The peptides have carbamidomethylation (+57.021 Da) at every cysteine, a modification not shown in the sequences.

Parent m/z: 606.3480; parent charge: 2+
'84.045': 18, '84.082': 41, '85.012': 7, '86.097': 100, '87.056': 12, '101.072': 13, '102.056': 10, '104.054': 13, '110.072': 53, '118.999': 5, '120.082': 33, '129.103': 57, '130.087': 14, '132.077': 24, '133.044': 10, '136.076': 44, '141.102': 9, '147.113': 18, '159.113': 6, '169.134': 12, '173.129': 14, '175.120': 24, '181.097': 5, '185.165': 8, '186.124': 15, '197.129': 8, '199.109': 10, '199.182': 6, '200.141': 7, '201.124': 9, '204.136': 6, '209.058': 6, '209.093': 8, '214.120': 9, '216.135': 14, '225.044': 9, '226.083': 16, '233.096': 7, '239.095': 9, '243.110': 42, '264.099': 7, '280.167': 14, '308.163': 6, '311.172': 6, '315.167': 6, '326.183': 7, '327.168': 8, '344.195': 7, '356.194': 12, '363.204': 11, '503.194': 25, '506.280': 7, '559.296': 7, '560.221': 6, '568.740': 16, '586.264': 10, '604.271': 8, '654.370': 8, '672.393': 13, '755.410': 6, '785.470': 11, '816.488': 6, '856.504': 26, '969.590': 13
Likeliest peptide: unassigned
Precursor neutral mass: 1210.681 Da

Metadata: The study's record names Candidatus Kuenenia stuttgartensis and Candidatus Brocadia sapporoensis. The sample: material: enrichment culture biomass. Protease used: trypsin. Fragmentation was carried out by HCD, with Q Exactive as the instrument.